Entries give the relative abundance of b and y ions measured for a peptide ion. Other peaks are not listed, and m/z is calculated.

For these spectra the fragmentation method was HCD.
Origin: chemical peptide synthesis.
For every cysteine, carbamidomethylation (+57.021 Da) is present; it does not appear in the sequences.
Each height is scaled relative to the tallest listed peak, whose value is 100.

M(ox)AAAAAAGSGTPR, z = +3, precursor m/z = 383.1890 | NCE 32
175.119(58) y(1)
219.080(54) b(2)
272.172(46) y(2)
290.117(74) b(3)
361.154(61) b(4)
430.241(34) y(4)
432.191(100) b(5)
503.228(91) b(6)
574.294(44) y(6)

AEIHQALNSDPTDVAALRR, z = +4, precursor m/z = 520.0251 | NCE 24
175.119(1) y(1)
201.087(6) b(2)
290.148(1) b(5)^2
325.666(5) b(6)^2
333.530(21) y(9)^3
343.227(5) y(6)^2
371.872(1) y(10)^3
382.208(4) b(7)^2
400.741(2) y(7)^2
400.883(1) y(11)^3
438.897(2) y(12)^3
439.230(8) b(8)^2
451.264(4) y(8)^2
476.592(1) y(13)^3
482.746(4) b(9)^2
499.791(100) y(9)^2
540.259(5) b(10)^2
557.304(14) y(10)^2
579.289(3) b(5)
586.378(1) y(5)
588.643(3) y(16)^3
600.820(30) y(11)^2
626.338(10) y(17)^3
650.326(22) b(6)
657.842(37) y(12)^2
669.352(3) y(18)^3
685.447(1) y(6)
714.384(2) y(13)^2
749.902(1) y(14)^2
763.410(11) b(7)
813.932(1) y(15)^2
877.453(3) b(8)
1079.512(2) b(10)

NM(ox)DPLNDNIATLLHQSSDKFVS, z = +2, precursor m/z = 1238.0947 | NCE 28
262.086(12) b(2)
377.113(18) b(3)
480.282(11) y(4)
587.249(6) b(5)
682.341(3) y(6)
701.292(6) b(6)
769.373(9) y(7)
816.319(9) b(7)
897.428(9) b(16)^2
897.431(9) y(8)
930.362(6) b(8)
998.457(4) b(18)^2
1034.490(32) y(9)
1043.446(9) b(9)
1050.042(100) y(19)^2
1062.505(12) b(19)^2
1107.556(17) y(20)^2
1114.483(7) b(10)
1136.039(25) b(20)^2
1147.574(16) y(10)
1181.073(5) y(21)^2
1185.573(55) b(21)^2
1260.658(9) y(11)
1328.615(4) b(12)
1361.706(14) y(12)
1432.743(15) y(13)
1545.827(5) y(14)
1578.758(5) b(14)
1659.870(6) y(15)
1706.817(3) b(15)
1774.897(5) y(16)
1888.940(4) y(17)

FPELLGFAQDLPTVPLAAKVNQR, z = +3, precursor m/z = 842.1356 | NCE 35
175.119(16) y(1)
245.128(12) b(2)
303.178(4) y(2)
358.214(3) y(6)^2
374.171(12) b(3)
393.733(8) y(7)^2
417.220(6) y(3)
450.275(5) y(8)^2
487.255(13) b(4)
498.801(44) y(9)^2
516.289(15) y(4)
548.335(3) y(10)^2
600.339(12) b(5)
644.384(8) y(5)
657.361(8) b(6)
703.928(6) y(13)^2
715.421(19) y(6)
786.458(19) y(7)
804.429(6) b(7)
825.470(7) y(15)^2
875.466(8) b(8)
899.542(8) y(8)
963.034(6) y(18)^2
996.595(100) y(9)
1003.525(4) b(9)
1095.663(7) y(10)
1118.552(22) b(10)
1231.636(12) b(11)
1293.764(29) y(12)

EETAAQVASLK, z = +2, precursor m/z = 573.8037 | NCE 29
147.113(10) y(1)
259.092(24) b(2)
260.197(7) y(2)
323.200(2) y(6)^2
347.229(25) y(3)
358.719(3) y(7)^2
360.140(5) b(3)
394.237(3) y(8)^2
418.266(33) y(4)
431.177(1) b(4)
444.761(6) y(9)^2
502.214(2) b(5)
517.334(38) y(5)
645.393(50) y(6)
716.430(100) y(7)
729.341(1) b(7)
787.467(46) y(8)
888.515(62) y(9)
1017.557(3) y(10)

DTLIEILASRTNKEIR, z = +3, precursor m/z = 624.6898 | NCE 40
175.119(30) y(1)
217.082(36) b(2)
288.203(65) y(2)
330.166(18) b(3)
417.246(3) y(3)
443.250(4) b(4)
458.770(2) y(7)^2
502.286(5) y(8)^2
537.804(18) y(9)^2
545.341(2) y(4)
572.293(2) b(5)
594.346(32) y(10)^2
650.888(49) y(11)^2
659.383(3) y(5)
715.410(100) y(12)^2
760.431(6) y(6)
771.952(66) y(13)^2
828.494(21) y(14)^2
1074.601(1) y(9)

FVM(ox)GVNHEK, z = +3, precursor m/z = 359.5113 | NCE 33
147.113(48) y(1)
207.111(4) y(3)^2
247.144(20) b(2)
264.132(6) y(4)^2
276.155(25) y(2)
313.666(10) y(5)^2
342.177(22) y(6)^2
394.180(6) b(3)
413.214(62) y(3)
415.695(21) y(7)^2
465.229(4) y(8)^2
527.257(75) y(4)
626.326(23) y(5)
683.347(100) y(6)
830.383(19) y(7)

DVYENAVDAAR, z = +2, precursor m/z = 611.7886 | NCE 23
175.119(5) y(1)
215.103(40) b(2)
246.156(6) y(2)
317.193(9) y(3)
358.688(1) y(7)^2
378.166(25) b(3)
423.209(1) y(8)^2
432.220(35) y(4)
504.741(100) y(9)^2
507.209(14) b(4)
531.289(45) y(5)
554.275(3) y(10)^2
602.326(33) y(6)
621.251(6) b(5)
692.289(18) b(6)
716.369(85) y(7)
791.357(6) b(7)
845.411(66) y(8)
906.384(1) b(8)
1008.474(80) y(9)
1048.458(2) b(10)

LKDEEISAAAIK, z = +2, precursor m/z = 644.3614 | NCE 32
147.113(31) y(1)
242.186(39) b(2)
260.197(20) y(2)
331.234(17) y(3)
357.213(19) b(3)
402.271(14) y(4)
443.729(1) b(8)^2
473.308(11) y(5)
479.248(2) b(9)^2
486.256(5) b(4)
514.767(1) b(10)^2
560.340(32) y(6)
571.309(1) b(11)^2
587.819(73) y(11)^2
615.298(10) b(5)
673.424(23) y(7)
728.383(6) b(6)
802.467(20) y(8)
815.415(2) b(7)
886.452(4) b(8)
931.509(22) y(9)
957.489(7) b(9)
1028.526(20) b(10)
1046.536(100) y(10)
1141.610(3) b(11)
1174.631(3) y(11)

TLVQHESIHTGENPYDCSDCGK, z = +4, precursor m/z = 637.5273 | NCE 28
147.113(2) y(1)
204.134(1) y(2)
215.139(3) b(2)
364.165(3) y(3)
421.144(2) y(7)^2
479.192(4) y(4)
482.904(3) b(13)^3
551.202(4) y(9)^2
566.224(8) y(5)
666.831(5) b(12)^2
723.852(100) b(13)^2
726.255(14) y(6)
772.379(2) b(14)^2
841.281(35) y(7)
911.424(4) b(16)^2
1004.345(3) y(8)